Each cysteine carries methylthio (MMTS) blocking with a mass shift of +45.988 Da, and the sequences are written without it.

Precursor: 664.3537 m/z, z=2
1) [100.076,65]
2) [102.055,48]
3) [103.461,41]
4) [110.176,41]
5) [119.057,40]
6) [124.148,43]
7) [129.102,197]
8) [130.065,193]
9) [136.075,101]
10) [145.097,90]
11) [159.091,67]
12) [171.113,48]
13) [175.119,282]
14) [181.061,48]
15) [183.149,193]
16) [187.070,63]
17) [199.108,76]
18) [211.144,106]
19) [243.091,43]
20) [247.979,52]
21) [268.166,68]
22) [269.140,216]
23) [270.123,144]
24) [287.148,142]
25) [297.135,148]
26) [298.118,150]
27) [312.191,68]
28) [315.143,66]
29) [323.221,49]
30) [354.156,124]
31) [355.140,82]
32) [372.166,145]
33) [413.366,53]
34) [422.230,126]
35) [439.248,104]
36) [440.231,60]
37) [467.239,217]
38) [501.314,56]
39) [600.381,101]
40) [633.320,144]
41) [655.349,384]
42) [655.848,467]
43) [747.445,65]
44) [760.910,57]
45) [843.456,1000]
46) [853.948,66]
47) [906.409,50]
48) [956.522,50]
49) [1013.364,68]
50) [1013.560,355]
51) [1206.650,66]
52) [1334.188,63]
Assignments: 102.055 = E immonium | 159.091 = W immonium | 171.113 = int GL | 175.119 = y1 | 183.149 = int LP-CO | 211.144 = int LP | 268.166 = int GLP | 287.148 = a2 | 297.135 = b2-H2O | 298.118 = b2-NH3 | 315.143 = b2 | 354.156 = b3-H2O | 355.140 = b3-NH3 | 372.166 = b3 | 422.230 = y7²⁺ | 467.239 = b4-H2O | 633.320 = y5 | 655.349 = parent-H2O²⁺ | 655.848 = parent-H2O²⁺ iso1 | 843.456 = y7 | 1013.560 = y9
Rank 1: QWGLPISELER - 99%
Theoretical neutral mass: 1326.6932 Da
Precursor error: -0.3 ppm
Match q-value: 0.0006
Protein match: alanine transaminase (LOC103513332, A0A3Q0J6M8)
Protein positions: 227-237
Order not fixed by the main ion series: Q1-W2, P5-I6, S7-E10

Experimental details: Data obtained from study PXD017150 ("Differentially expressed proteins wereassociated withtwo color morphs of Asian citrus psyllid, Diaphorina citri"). The biological source of the sample is Diaphorina citri. The digesting enzyme was trypsin. Spectrometer: Q Exactive.